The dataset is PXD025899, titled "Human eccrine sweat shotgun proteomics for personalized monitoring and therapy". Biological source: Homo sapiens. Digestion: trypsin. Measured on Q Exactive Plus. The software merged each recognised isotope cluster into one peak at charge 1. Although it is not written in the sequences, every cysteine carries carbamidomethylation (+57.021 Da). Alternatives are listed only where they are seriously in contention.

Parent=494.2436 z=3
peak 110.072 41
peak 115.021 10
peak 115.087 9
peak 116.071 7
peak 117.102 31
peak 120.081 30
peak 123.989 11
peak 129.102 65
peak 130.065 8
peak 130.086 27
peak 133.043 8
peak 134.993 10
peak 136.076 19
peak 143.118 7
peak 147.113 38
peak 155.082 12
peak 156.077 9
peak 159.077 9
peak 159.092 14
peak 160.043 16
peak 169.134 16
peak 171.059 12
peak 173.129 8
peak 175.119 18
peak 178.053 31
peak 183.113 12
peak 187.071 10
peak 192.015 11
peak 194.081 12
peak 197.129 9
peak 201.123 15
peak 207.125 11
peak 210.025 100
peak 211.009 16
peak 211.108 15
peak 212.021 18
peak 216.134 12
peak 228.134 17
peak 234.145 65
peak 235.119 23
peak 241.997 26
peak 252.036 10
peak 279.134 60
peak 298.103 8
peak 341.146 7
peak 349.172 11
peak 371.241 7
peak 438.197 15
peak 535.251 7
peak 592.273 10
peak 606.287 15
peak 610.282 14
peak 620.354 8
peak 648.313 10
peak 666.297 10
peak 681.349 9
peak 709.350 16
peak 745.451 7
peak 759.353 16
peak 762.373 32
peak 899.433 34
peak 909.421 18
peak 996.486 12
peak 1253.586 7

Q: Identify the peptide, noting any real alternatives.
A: VQADAPHGVAWDSK (firm)

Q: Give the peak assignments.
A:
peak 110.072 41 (H immonium)
peak 115.021 10 (?)
peak 115.087 9 (?)
peak 116.071 7 (?)
peak 117.102 31 (?)
peak 120.081 30 (?)
peak 123.989 11 (?)
peak 129.102 65 (y1-H2O)
peak 130.065 8 (?)
peak 130.086 27 (y1-NH3)
peak 133.043 8 (?)
peak 134.993 10 (?)
peak 136.076 19 (?)
peak 143.118 7 (?)
peak 147.113 38 (y1)
peak 155.082 12 (?)
peak 156.077 9 (?)
peak 159.077 9 (?)
peak 159.092 14 (W immonium)
peak 160.043 16 (?)
peak 169.134 16 (?)
peak 171.059 12 (?)
peak 173.129 8 (?)
peak 175.119 18 (?)
peak 178.053 31 (?)
peak 183.113 12 (?)
peak 187.071 10 (?)
peak 192.015 11 (?)
peak 194.081 12 (?)
peak 197.129 9 (?)
peak 201.123 15 (?)
peak 207.125 11 (?)
peak 210.025 100 (?)
peak 211.009 16 (?)
peak 211.108 15 (b2-NH3)
peak 212.021 18 (?)
peak 216.134 12 (y2-H2O)
peak 228.134 17 (b2)
peak 234.145 65 (y2)
peak 235.119 23 (?)
peak 241.997 26 (?)
peak 252.036 10 (?)
peak 279.134 60 (?)
peak 298.103 8 (?)
peak 341.146 7 (?)
peak 349.172 11 (y3)
peak 371.241 7 (?)
peak 438.197 15 (?)
peak 535.251 7 (y4)
peak 592.273 10 (?)
peak 606.287 15 (y5)
peak 610.282 14 (?)
peak 620.354 8 (?)
peak 648.313 10 (?)
peak 666.297 10 (?)
peak 681.349 9 (?)
peak 709.350 16 (?)
peak 745.451 7 (?)
peak 759.353 16 (?)
peak 762.373 32 (y7)
peak 899.433 34 (y8)
peak 909.421 18 (?)
peak 996.486 12 (y9)
peak 1253.586 7 (y12)

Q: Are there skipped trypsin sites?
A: None present.

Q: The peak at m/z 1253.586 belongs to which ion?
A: That's y12 at m/z 1253.586, in other words the last 12 residues (ADAPHGVAWDSK), charge 1+.